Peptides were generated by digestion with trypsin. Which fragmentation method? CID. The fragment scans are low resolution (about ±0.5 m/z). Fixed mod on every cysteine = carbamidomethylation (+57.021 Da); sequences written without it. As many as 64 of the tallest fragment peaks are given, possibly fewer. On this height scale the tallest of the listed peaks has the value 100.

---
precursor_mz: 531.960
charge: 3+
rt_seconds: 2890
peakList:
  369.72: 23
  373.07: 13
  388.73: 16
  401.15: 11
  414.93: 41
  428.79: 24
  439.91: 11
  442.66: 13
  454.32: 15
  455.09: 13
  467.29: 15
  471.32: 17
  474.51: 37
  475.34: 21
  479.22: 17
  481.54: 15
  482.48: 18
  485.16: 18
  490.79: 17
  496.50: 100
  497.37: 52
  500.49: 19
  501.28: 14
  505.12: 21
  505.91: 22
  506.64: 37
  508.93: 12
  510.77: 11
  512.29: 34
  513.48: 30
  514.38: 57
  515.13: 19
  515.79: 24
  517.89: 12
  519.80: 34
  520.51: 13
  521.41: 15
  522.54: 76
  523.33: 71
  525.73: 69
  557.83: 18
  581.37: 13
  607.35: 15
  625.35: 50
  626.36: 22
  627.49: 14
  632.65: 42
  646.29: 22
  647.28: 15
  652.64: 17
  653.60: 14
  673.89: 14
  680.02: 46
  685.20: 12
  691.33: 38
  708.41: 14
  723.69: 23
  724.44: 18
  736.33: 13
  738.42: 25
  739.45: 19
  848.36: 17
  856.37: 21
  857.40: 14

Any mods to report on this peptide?
No reportable modification.

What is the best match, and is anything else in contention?
CELKDPLILIHDK - confident, 99%

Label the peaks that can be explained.
625.35 (y5), 512.29 (y4), 738.42 (y6), 428.79 (b7++), 369.72 (y6++), 626.36 (y5 iso1), 646.29 (b5), 856.37 (b7), 724.44 (b12++), 607.35 (y5-H2O), 857.40 (b7 iso1)

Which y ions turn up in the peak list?
y4, y5 and y6.

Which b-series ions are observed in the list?
b5, b7 and b12.

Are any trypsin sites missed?
Yes; the enzyme missed 1, after K4.